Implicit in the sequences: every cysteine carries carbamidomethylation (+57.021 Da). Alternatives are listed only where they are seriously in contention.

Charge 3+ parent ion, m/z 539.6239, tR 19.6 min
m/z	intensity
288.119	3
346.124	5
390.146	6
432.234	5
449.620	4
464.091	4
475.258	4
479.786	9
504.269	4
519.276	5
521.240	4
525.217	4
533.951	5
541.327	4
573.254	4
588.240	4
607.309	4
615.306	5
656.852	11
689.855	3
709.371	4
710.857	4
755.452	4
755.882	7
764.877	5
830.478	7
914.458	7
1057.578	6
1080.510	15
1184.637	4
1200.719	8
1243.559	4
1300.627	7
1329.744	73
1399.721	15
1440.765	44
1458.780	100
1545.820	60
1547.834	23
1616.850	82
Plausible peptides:
  ASEEEIKLREDVAK, almost certain
Mods: none
Chemical formula: C68H117N19O26
Mass error: +5.0 ppm
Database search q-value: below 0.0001
Source protein: Peptidase (SAMN05444388_101921, A0A1M5HMD2)
Protein positions: 136-149
Organism: Flavobacterium johnsoniae
Measured neutral mass: 1615.850 Da
Peaks accounted for: 1458.780 (y12+); 1616.850 (parent+); 1329.744 (y11+); 1545.820 (y13+); 1440.765 (y12-H2O+); 1399.721 (b12+); 656.852 (y11-NH3++); 479.786 (y8++); 1300.627 (b11+); 830.478 (y7+); 346.124 (int SEE); 533.951 (parent-NH3+++); 288.119 (b3+)

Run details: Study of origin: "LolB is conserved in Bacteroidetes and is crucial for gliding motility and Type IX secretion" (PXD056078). Sample from Flavobacterium johnsoniae. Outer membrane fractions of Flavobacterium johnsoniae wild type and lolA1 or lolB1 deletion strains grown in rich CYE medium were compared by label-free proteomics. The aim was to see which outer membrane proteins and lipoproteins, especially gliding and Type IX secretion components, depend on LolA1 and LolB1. Digestion: trypsin. Measured on timsTOF Pro.